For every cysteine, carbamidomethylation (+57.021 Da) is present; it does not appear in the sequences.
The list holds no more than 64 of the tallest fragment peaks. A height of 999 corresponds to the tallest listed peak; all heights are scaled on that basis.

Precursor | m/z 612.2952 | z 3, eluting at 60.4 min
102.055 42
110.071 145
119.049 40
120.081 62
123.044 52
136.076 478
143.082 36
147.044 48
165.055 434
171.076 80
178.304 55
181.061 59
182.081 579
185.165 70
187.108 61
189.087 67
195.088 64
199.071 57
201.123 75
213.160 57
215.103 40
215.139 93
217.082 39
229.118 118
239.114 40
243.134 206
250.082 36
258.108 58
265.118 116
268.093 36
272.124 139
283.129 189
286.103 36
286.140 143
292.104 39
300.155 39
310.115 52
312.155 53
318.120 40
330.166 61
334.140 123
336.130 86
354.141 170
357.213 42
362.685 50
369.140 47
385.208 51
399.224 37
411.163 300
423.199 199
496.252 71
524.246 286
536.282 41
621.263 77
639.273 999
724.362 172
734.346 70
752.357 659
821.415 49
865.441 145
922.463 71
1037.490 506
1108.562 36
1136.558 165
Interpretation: DTHGIDILGDVIESSTY
Reliability: 99%
Formula: C79H123N19O31; Calculated monoisotopic mass: 1833.8632 Da; Precursor mass error: +0.3 ppm; Bond coverage: 12 of 16; Protein: Tyrosinase copper-binding domain-containing protein (O3P69_015363, A0AAW0T582); Residues: 340-356; Organism: Scylla paramamosain; Cleavage: one end was not made by the enzyme; Residues whose order the peaks leave open: D1-T2, I12-S15
Matched peaks:
Imm-E 102.055
Imm-H 110.071
Imm-Y 136.076
y1 182.081
int. VI-CO 185.165
int. DV-CO 187.108
a2 189.087
int. HG 195.088
b2-H2O 199.071
int. ID-CO 201.123
int. VI 213.160
int. DV 215.103
int. IE-CO 215.139
b2 217.082
int. ID 229.118
int. TH 239.114
int. IE 243.134
y2-H2O 265.118
int. GDV 272.124
y2 283.129
int. GID 286.140
int. IES-H2O 312.155
int. IES 330.166
b3-H2O 336.130
b3 354.141
int. LGDV 385.208
int. GIDI 399.224
b4 411.163
int. HGID 423.199
a5 496.252
b5 524.246
b6-H2O 621.263
b6 639.273
b14-H2O^2 724.362
b7-H2O 734.346
b7 752.357
b8 865.441
b9 922.463
b10 1037.490
a11 1108.562
b11 1136.558

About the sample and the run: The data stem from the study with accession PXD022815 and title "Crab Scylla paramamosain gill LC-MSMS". Sample from Scylla paramamosain. Digestion: trypsin. Acquisition details: instrument Orbitrap Fusion Lumos, fragmentation HCD.